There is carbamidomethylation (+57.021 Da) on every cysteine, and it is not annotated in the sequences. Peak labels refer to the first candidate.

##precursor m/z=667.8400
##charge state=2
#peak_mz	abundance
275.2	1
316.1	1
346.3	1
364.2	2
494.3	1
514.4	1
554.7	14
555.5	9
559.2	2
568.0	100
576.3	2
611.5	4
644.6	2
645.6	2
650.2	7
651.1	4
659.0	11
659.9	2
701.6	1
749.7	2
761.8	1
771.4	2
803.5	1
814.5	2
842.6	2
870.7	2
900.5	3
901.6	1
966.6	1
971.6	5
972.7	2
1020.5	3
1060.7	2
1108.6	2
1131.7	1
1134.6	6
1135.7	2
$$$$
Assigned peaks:
1134.6 → y9
568.0 → y9^2
1020.5 → y8-17
659.0 → precursor-18^2
1135.7 → y9 M+1
Suggested sequence: TVPAYQVNNYR[Label:13C(6)15N(4)]
Confidence in the match: confident
Elemental formula: C53[13C]6H89N13[15N]4O18; Monoisotopic mass: 1333.6654 Da; Intensity explained: 59%; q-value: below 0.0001; Measured neutral mass: 1333.665 Da; Order taken from the database: T1-V2, P3-R11

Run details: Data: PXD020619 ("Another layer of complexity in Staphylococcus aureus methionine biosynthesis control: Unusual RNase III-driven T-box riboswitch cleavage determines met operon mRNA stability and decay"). Species sampled: Staphylococcus aureus subsp. aureus str. Newman. Sample details: strain: Newman; material: cells; medium: chemically defined medium without methionine; treatment: methionine addition after methionine deprivation; dose: 10 mM methionine. Digestion protease: trypsin. Fragments were measured at unit resolution, so match them within 0.5 m/z.